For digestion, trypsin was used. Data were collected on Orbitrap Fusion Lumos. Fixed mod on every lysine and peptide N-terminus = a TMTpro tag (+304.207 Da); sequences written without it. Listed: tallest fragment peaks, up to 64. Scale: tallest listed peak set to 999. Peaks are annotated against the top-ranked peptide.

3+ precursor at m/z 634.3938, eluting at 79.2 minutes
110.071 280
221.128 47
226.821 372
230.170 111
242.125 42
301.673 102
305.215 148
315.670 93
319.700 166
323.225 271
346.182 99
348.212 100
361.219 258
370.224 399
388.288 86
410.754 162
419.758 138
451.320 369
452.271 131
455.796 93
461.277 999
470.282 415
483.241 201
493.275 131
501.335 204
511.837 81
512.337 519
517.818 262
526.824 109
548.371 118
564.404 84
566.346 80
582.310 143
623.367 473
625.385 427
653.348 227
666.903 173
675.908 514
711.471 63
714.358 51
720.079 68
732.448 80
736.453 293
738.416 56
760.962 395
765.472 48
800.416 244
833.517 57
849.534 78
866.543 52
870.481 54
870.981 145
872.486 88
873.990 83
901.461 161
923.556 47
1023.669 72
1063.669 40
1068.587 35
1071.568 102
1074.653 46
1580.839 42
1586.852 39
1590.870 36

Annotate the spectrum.
y1 +K (451.32), y2 +D (566.35), y3 +G (623.37), y4 +L (736.45), y5 +L (849.53), y7 +TL (1063.67), b2 +PV (501.34), b3++ +H (319.70), b4++ +T (370.22), b5++ +V (419.76), b6++ +T (470.28), b7++ +L (526.82), b4-H2O++ (361.22), b5-H2O++ (410.75), b6-H2O++ (461.28), b7-H2O++ (517.82), Imm-H (110.07), whole tag (305.22)

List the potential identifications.
- PVHTVTLLLGDK (99%)

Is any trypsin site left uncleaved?
No, none.

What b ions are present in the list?
b2, b3, b4, b5, b6 and b7.